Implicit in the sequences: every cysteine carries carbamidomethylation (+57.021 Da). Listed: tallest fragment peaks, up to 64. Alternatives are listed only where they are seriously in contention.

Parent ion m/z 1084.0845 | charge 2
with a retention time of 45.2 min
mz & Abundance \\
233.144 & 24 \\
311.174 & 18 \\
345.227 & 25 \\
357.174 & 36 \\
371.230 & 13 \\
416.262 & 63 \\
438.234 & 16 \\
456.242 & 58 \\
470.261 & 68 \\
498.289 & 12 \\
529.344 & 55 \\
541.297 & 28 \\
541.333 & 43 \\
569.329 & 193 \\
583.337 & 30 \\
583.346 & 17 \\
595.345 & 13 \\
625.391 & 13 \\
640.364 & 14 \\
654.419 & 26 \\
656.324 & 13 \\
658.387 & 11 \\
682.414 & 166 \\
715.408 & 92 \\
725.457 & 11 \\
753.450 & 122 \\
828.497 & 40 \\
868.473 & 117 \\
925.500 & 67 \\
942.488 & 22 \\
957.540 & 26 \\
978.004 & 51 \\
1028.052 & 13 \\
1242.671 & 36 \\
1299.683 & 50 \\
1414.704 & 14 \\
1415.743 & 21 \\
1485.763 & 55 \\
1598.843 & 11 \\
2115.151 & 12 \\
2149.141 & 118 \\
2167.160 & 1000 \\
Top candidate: IVAGDIIADGPSTELGELALGR [99%]
Elemental formula: C94H159N25O33; Calculated mass: 2166.1532 Da; Intensity explained: 85%; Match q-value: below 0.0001; Neutral mass: 2166.154 Da
Annotation: 345.23 is y3+; 357.17 is internal AGDI; 416.26 is y4+; 438.23 is b5-H2O+; 456.24 is b5+; 529.34 is y5+; 541.33 is a6+; 569.33 is b6+; 654.42 is a7+; 658.39 is y6+; 682.41 is b7+; 715.41 is y7+; 725.46 is a8+; 753.45 is b8+; 828.50 is y8+; 868.47 is b9+; 925.50 is b10+; 942.49 is y19++; 957.54 is y9+; 978.00 is y20++; 1242.67 is y12+; 1299.68 is y13+; 1414.70 is y14+; 1485.76 is y15+; 1598.84 is y16+; 2167.16 is p+

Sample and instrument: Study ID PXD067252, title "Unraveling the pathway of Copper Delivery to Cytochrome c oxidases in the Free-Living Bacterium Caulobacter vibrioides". Origin (species): Caulobacter vibrioides NA1000. The sample: strain: NA1000; material: whole cells. The proteins had been digested by trypsin. Measured on timsTOF Pro.